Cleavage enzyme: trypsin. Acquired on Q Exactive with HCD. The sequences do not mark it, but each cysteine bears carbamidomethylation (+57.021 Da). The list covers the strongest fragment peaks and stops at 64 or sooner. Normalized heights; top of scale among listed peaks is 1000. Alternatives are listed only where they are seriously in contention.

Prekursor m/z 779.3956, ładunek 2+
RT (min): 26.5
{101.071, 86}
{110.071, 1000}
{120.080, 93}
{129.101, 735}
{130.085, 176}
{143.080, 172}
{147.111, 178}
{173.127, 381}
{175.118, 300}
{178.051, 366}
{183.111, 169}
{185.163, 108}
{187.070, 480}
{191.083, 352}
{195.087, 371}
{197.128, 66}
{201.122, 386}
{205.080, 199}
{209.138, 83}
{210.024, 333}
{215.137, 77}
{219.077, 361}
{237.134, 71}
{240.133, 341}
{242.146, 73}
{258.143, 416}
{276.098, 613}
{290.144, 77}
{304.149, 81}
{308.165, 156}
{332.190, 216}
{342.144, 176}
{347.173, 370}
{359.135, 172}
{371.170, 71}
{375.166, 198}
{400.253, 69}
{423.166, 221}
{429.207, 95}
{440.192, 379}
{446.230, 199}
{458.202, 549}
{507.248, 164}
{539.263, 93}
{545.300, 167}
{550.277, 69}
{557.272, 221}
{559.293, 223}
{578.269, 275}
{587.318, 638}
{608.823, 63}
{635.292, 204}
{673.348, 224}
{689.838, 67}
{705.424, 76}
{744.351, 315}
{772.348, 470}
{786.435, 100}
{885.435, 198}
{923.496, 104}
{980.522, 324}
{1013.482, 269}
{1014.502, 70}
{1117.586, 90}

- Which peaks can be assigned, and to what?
  147.111 [y1+ +K], 332.190 [y3+ +GQ], 446.230 [y4+ +N], 545.300 [y5+ +V], 673.348 [y6+ +Q], 786.435 [y7+ +I], 923.496 [y8+ +H], 980.522 [y9+ +G], 1117.586 [y10+ +H], 559.293 [y10++], 608.823 [y11++ +V], 342.144 [b3+ +[Gln->pyro-Glu]-QMV], 578.269 [b5+ +VH], 635.292 [b6+ +G], 772.348 [b7+ +H], 885.435 [b8+ +I], 1013.482 [b9+ +Q], 507.248 [b9++], 129.101 [y1-H2O+], 130.085 [y1-NH3+], 258.143 [y2-NH3+], 429.207 [y4-NH3+], 550.277 [a5+], 744.351 [a7+], 101.071 [imm(Q)], 110.071 [imm(H)]

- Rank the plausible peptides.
  1. [Gln->pyro-Glu]-QMVVHGHIQVNGQK (confidence 0.99)

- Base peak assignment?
  Identity of m/z 110.071: imm(H) - the immonium ion of histidine.

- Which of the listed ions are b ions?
  b3, b5, b6, b7, b8 and b9.

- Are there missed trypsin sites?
  It has none.

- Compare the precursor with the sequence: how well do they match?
  The calculated value is m/z 779.4014, and the resulting error is -7.4 ppm.